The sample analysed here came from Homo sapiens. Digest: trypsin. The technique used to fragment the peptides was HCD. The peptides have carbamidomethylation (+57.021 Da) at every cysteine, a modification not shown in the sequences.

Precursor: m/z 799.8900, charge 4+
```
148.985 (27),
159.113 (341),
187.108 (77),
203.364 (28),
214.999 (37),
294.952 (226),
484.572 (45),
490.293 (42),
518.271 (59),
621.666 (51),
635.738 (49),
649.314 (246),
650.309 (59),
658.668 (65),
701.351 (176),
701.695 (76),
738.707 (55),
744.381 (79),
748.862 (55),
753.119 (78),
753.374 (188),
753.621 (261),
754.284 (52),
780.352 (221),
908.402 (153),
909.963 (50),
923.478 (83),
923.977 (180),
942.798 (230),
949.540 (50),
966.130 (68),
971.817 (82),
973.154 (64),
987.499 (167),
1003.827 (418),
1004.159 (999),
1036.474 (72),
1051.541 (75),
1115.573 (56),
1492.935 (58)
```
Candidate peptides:
* SVPSGNRPQQDQQ(deam)GRPLSVQQQMMQQSR (40%)
* SVPSGNRPQQDQ(deam)QGRPLSVQQQMMQQSR (40%)
* SVPSGNRPQQ(deam)DQQGRPLSVQQQMMQQSR (5%)
Positional isomers that this scan does not fully resolve.
Neutral mass: 3195.531 Da
Interpreted peaks under the best match:
```
148.985 (27) ?,
159.113 (341) a2,
187.108 (77) b2,
203.364 (28) ?,
214.999 (37) ?,
294.952 (226) ?,
484.572 (45) ?,
490.293 (42) ?,
518.271 (59) y4,
621.666 (51) ?,
635.738 (49) ?,
649.314 (246) y5,
650.309 (59) ?,
658.668 (65) ?,
701.351 (176) ?,
701.695 (76) ?,
738.707 (55) ?,
744.381 (79) ?,
748.862 (55) ?,
753.119 (78) ?,
753.374 (188) y26⁴⁺,
753.621 (261) y26⁴⁺ 13C,
754.284 (52) ?,
780.352 (221) y6,
908.402 (153) y7,
909.963 (50) ?,
923.478 (83) b9,
923.977 (180) b17²⁺,
942.798 (230) y24³⁺,
949.540 (50) ?,
966.130 (68) ?,
971.817 (82) y25³⁺,
973.154 (64) ?,
987.499 (167) ?,
1003.827 (418) ?,
1004.159 (999) y26³⁺,
1036.474 (72) y8,
1051.541 (75) b10,
1115.573 (56) ?,
1492.935 (58) ?
```